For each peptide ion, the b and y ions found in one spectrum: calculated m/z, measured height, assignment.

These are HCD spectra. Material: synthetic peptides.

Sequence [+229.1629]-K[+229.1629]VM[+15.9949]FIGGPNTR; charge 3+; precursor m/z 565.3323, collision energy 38
(175.1190,76.46) = y(1)
(276.1666,11.77) = y(2)
(294.2177,64.70) = b(1)++
(343.7519,58.84) = b(2)++
(417.2696,35.30) = b(3)++
(487.2623,11.77) = y(4)
(490.8038,23.54) = b(4)++
(547.3458,11.77) = b(5)++
(575.8566,11.77) = b(6)++
(587.4281,17.65) = b(1)
(601.3052,100.00) = y(6)
(604.3673,41.19) = b(7)++
(709.9152,11.77) = b(9)++
(714.3893,41.19) = y(7)
(861.4577,35.30) = y(8)

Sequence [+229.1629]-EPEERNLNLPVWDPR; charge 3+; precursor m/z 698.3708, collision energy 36
(175.1190,17.00) = y(1)
(272.1717,100.00) = y(2)
(359.2128,12.00) = b(1)
(585.3082,3.00) = b(3)
(606.3145,7.00) = b(8)++
(662.8566,5.00) = b(9)++
(711.3829,6.00) = b(10)++
(714.3508,2.00) = b(4)
(760.9172,7.00) = b(11)++
(769.3992,1.00) = y(6)
(853.9568,2.00) = b(12)++
(867.9497,1.00) = y(14)++
(882.4832,1.00) = y(7)
(911.4703,49.00) = b(13)++
(1211.6218,2.00) = b(8)
(1324.7058,3.00) = b(9)

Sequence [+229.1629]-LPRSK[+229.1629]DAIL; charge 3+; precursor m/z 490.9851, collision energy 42
(132.1019,17.40) = y(1)
(245.1860,6.52) = y(2)
(298.7077,17.40) = b(3)++
(343.2543,100.00) = b(1)
(564.8505,32.62) = y(8)++
(578.3661,23.91) = b(6)++
(613.8847,4.35) = b(7)++
(683.4402,6.52) = b(4)
(788.5079,2.17) = y(5)
(875.5400,4.35) = y(6)

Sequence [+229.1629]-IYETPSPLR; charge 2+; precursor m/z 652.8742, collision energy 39
(175.1190,100.00) = y(1)
(288.2030,2.00) = y(2)
(343.2543,81.01) = b(1)
(385.2558,24.00) = y(3)
(472.2878,4.00) = y(4)
(506.3176,43.99) = b(2)
(569.3406,37.01) = y(5)
(635.3602,85.99) = b(3)
(670.3882,43.99) = y(6)
(736.4079,70.02) = b(4)
(799.4308,12.00) = y(7)
(833.4606,5.00) = b(5)
(920.4927,29.00) = b(6)
(962.4942,40.99) = y(8)

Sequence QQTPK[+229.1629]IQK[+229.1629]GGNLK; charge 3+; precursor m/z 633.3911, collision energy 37
(358.1721,9.00) = b(3)
(406.7450,91.99) = b(5)++
(423.2740,25.00) = y(6)++
(463.2870,31.01) = b(6)++
(487.3032,29.00) = y(7)++
(488.2827,45.00) = y(5)
(527.3163,5.00) = b(7)++
(543.8453,36.01) = y(8)++
(705.9453,100.00) = b(8)++
(812.4828,73.00) = b(5)
(845.5406,25.00) = y(6)
(925.5668,26.00) = b(6)
(973.5992,21.00) = y(7)
(1053.6254,22.00) = b(7)
(1086.6832,18.01) = y(8)

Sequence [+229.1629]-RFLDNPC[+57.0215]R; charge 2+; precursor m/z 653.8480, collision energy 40
(175.1190,66.99) = y(1)
(335.1496,3.00) = y(2)
(381.2290,32.01) = b(4)++
(386.2713,17.00) = b(1)
(432.2024,18.01) = y(3)
(438.2505,12.00) = b(5)++
(486.7769,6.00) = b(6)++
(533.3397,4.00) = b(2)
(546.2453,100.00) = y(4)
(646.4238,8.00) = b(3)
(661.2722,5.00) = y(5)
(761.4507,68.02) = b(4)
(774.3563,6.00) = y(6)
(875.4937,15.00) = b(5)
(921.4247,20.00) = y(7)
(972.5464,2.00) = b(6)

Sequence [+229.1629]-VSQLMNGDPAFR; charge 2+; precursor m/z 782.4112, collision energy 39
(175.1190,15.00) = y(1)
(322.1874,2.00) = y(2)
(329.2386,12.00) = b(1)
(416.2707,7.00) = b(2)
(490.2773,100.00) = y(4)
(544.3292,13.00) = b(3)
(657.4133,9.00) = b(4)
(788.4538,4.00) = b(5)
(902.4967,2.00) = b(6)
(907.4091,1.00) = y(8)
(959.5182,1.00) = b(7)
(1020.4931,1.00) = y(9)
(1074.5452,12.00) = b(8)
(1235.5837,2.00) = y(11)

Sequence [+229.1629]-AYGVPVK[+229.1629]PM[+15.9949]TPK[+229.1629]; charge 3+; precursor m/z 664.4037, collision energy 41
(301.2073,33.01) = b(1)
(376.2757,15.00) = y(1)
(464.2707,18.99) = b(2)
(473.3285,100.00) = y(2)
(521.2921,66.99) = b(3)
(574.3762,16.00) = y(3)
(587.3734,34.01) = b(7)++
(588.3647,3.00) = y(6)++
(620.3605,81.98) = b(4)
(635.8998,1.00) = b(8)++
(686.4254,4.00) = y(8)++
(717.4133,4.00) = b(5)
(721.4116,1.00) = y(4)
(816.4817,14.00) = b(6)
(818.4644,10.00) = y(5)
(1173.7396,2.00) = b(7)
(1615.9282,2.00) = b(11)

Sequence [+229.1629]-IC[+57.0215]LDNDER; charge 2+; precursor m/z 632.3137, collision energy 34
(175.1190,24.00) = y(1)
(304.1616,100.00) = y(2)
(343.2543,14.00) = b(1)
(503.2849,9.00) = b(2)
(533.2314,16.00) = y(4)
(616.3690,5.00) = b(3)
(648.2584,1.00) = y(5)
(731.3959,15.00) = b(4)
(761.3424,1.00) = y(6)
(845.4388,3.00) = b(5)
(921.3730,5.00) = y(7)
(960.4658,25.00) = b(6)
(1089.5084,3.00) = b(7)

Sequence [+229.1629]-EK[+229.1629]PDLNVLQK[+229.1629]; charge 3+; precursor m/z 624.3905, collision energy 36
(309.2128,1.00) = y(3)++
(358.7390,10.00) = b(2)++
(359.2128,14.00) = b(1)
(376.2757,41.99) = y(1)
(407.2654,1.00) = b(3)++
(464.7788,100.00) = b(4)++
(504.3343,37.99) = y(2)
(521.3209,8.00) = b(5)++
(578.3504,66.02) = y(8)++
(617.4184,37.99) = y(3)
(627.8765,33.01) = b(7)++
(684.4186,15.00) = b(8)++
(716.4868,13.00) = y(4)
(748.4479,10.00) = b(9)++
(756.9793,6.00) = y(9)++
(830.5297,9.00) = y(5)
(928.5504,6.00) = b(4)
(943.6138,24.00) = y(6)
(1041.6345,2.00) = b(5)
(1058.6407,2.00) = y(7)
(1155.6774,16.00) = b(6)
(1254.7458,5.00) = b(7)
(1367.8298,3.00) = b(8)

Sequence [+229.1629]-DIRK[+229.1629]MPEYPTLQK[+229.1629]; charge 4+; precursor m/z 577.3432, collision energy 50
(307.6948,5.00) = b(3)++
(324.5516,1.00) = b(4)+++
(345.1971,100.00) = b(1)
(376.2757,79.00) = y(1)
(443.5969,13.00) = b(7)+++
(458.2812,12.00) = b(2)
(486.3238,12.00) = b(4)++
(497.9513,2.00) = b(8)+++
(504.3343,35.01) = y(2)
(551.8440,4.00) = b(5)++
(600.3704,3.00) = b(6)++
(614.3823,10.00) = b(3)
(617.4184,14.00) = y(3)
(664.8917,10.00) = b(7)++
(718.4661,7.00) = y(4)
(815.5188,4.00) = y(5)